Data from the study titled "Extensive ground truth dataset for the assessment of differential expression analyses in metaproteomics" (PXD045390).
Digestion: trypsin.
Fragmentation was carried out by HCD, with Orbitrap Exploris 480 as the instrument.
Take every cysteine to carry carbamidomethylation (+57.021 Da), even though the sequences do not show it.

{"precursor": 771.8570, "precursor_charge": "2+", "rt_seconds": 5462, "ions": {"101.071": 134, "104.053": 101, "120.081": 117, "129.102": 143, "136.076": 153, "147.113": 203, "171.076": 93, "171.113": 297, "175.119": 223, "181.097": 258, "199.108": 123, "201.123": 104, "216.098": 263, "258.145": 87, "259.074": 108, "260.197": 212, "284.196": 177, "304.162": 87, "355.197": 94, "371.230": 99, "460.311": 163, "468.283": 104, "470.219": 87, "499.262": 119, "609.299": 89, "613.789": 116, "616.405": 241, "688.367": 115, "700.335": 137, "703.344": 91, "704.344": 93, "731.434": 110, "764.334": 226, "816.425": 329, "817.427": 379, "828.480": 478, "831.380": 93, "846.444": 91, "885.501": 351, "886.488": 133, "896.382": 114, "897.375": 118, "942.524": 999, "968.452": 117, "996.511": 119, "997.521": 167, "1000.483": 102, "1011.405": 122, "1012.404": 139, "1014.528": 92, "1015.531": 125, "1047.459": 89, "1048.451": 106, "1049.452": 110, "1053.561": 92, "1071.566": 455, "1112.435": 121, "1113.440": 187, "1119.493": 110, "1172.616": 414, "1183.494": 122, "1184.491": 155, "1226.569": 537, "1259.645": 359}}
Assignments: {"y10": 1226.569, "b2": 216.098, "y1": 175.119, "Y immonium": 136.076, "F immonium": 120.081, "y10^2+": 613.789, "y5": 609.299, "y2": 304.162}
Call: NTTPEDYITGFER, 0.90
PTMs: none
Mass error: -0.2 ppm
Cleavages seen: 5 of 12
Protein match: Type I restriction enzyme R subunit (hsdRch, Q1MKA9)
Residues: 966-978
Neutral mass: 1541.699 Da
Residues whose order the peaks leave open: N1-T2, P4-I8, T9-F11
Looks chimeric with: IPSAVGYQPTLATDMGQM(+15.99)QER, charge 3, m/z 770.37; its peaks: b5 468.283, b7 688.367, y6 764.334, b8 816.425, b10 1014.528